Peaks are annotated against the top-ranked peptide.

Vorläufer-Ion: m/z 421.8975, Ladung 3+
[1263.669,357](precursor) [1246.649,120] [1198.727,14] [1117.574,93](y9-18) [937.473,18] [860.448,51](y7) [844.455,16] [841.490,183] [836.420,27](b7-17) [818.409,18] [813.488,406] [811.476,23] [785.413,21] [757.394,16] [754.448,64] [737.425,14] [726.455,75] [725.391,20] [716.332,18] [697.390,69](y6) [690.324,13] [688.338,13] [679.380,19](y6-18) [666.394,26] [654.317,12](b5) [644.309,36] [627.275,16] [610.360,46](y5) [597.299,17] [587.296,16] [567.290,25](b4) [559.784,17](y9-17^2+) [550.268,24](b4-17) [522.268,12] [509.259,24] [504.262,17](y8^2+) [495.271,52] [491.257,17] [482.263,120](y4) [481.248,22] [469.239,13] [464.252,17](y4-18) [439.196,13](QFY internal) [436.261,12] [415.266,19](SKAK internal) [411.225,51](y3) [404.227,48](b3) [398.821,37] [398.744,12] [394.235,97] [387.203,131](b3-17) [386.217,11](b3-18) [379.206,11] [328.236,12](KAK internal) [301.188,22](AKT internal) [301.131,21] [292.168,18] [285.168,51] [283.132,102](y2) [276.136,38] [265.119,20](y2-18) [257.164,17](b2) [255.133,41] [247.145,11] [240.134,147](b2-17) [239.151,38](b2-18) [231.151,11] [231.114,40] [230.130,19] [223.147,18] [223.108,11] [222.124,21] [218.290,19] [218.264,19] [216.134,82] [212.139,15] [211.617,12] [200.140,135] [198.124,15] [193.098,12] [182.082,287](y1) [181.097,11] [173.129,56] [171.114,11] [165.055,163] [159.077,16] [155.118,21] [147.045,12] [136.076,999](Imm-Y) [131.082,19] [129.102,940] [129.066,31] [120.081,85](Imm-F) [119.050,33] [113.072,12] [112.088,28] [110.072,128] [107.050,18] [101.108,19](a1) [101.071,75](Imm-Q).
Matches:
- KQFYSKAKTY, 0.99
Modified residues: none; Elemental formula: C60H90N14O16; Error: +3.8 ppm; Bonds covered: 8 of 9; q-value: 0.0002; Protein: N-terminal Xaa-Pro-Lys N-methyltransferase 1 (NTMT1, Q9BV86); Position in protein: 10-19

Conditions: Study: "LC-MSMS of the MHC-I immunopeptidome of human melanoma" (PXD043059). The sample was obtained from Homo sapiens. Sample details: extract: MHC class I immunoprecipitated peptides. Digestion: none; peptides measured without protease treatment. Mass spectrometer: orbitrap.